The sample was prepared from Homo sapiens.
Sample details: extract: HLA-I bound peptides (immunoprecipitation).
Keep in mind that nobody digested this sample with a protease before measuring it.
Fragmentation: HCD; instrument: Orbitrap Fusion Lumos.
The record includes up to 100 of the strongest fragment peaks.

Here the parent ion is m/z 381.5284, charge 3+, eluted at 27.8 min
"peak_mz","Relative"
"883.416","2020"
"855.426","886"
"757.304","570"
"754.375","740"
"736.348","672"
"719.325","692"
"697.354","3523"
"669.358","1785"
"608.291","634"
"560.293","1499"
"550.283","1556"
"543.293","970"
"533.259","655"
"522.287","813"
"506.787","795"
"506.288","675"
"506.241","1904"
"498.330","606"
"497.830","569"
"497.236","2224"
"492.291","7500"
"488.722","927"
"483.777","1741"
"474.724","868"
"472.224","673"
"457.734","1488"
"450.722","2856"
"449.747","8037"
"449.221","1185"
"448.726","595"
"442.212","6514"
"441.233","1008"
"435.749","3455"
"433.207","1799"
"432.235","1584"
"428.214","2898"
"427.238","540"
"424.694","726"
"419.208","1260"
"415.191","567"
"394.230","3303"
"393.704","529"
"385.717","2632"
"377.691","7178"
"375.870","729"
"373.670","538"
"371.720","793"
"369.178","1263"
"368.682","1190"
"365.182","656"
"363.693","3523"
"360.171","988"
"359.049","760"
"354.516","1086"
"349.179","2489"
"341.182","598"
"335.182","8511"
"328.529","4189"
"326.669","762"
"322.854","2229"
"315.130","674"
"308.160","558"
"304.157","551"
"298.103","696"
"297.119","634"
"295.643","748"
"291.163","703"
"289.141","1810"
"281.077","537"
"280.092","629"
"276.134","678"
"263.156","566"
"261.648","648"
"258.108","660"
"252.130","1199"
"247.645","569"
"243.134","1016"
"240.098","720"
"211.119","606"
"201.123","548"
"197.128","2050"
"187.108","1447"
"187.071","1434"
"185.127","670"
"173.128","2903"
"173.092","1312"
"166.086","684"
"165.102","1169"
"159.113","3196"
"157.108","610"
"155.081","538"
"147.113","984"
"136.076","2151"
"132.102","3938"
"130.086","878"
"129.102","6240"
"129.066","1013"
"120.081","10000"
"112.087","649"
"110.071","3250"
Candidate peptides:
* FQRQHGEQL: 99%
Modifications: none; Error: +0.5 ppm; Intensity explained: 36%; Bond coverage: 7 of 8; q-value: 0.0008; Protein match: Pumilio homolog 1 (PUM1, Q14671); Protein positions: 85-93; Taxon: Homo sapiens; Precursor neutral mass: 1141.563 Da; Order not shown by the fragments: F1-Q2
Marked peaks:
* 110.071 = imm. H
* 112.087 = imm. R-NH3
* 120.081 = imm. F
* 132.102 = y1
* 243.134 = y2-NH3
* 276.134 = b2
* 297.119 = int GEQ-H2O
* 315.130 = int GEQ
* 349.179 = b5^2
* 368.682 = b6-H2O^2
* 369.178 = b6-NH3^2
* 377.691 = b6^2
* 428.214 = y4-H2O
* 432.235 = b3
* 433.207 = b7-H2O^2
* 442.212 = b7^2
* 497.236 = b8-H2O^2
* 506.241 = b8^2
* 550.283 = int QRQH
* 560.293 = b4
* 669.358 = a5
* 697.354 = b5
* 754.375 = b6
* 855.426 = a7
* 883.416 = b7